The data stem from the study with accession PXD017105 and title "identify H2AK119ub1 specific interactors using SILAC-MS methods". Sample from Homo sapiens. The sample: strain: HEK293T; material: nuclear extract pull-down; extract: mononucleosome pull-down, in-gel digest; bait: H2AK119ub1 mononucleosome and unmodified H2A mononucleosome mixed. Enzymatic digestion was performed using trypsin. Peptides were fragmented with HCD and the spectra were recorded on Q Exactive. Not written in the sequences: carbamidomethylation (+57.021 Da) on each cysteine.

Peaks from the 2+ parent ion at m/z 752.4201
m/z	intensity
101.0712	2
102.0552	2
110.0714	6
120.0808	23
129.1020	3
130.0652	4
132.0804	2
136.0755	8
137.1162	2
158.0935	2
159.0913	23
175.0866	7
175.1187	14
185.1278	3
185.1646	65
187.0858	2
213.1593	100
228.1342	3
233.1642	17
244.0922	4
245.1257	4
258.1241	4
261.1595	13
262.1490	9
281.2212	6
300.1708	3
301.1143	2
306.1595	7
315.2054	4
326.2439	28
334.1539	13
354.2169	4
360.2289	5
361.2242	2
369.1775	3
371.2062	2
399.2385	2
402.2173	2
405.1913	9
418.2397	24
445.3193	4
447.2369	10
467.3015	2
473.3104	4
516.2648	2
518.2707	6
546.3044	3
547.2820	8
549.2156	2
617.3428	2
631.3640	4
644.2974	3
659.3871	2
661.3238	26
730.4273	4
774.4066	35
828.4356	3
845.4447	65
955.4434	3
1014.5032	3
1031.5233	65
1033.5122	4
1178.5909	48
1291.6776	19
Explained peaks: 175.12 (y1 +R), 262.15 (y2 +S), 418.24 (y4 +GV), 547.28 (y5 +E), 661.32 (y6 +N), 774.41 (y7 +L), 845.44 (y8 +A), 1031.52 (y9 +W), 516.26 (y9++), 1178.59 (y10 +F), 1291.68 (y11 +I), 213.16 (b2 +LV), 326.24 (b3 +I), 473.31 (b4 +F), 659.39 (b5 +W), 730.43 (b6 +A), 158.09 (y1-NH3), 245.13 (y2-NH3), 644.30 (y6-NH3), 1014.50 (y9-NH3), 185.16 (a2), 445.32 (a4), 185.13 (internal AL), 228.13 (internal LN), 233.16 (internal IF-CO), 244.09 (internal NE), 258.12 (internal WA), 261.16 (internal IF), 301.11 (internal NEG), 306.16 (internal FW-CO), 334.15 (internal FW), 360.23 (internal VIF), 371.21 (internal WAL), 405.19 (internal FWA), 447.24 (internal IFW), 518.27 (internal IFWA), 546.30 (internal VIFW), 102.06 (imm. E), 120.08 (imm. F), 159.09 (imm. W)
Candidates:
#1 LVIFWALNEGVSR | near certain
Formula: C71H110N18O18
Mass error: +0.7 ppm
Cleavages seen: 10 of 12
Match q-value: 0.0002
Protein: E3 ubiquitin-protein ligase TRIP12 (TRIP12, Q14669)
Location: 1824-1836
Neutral mass: 1502.826 Da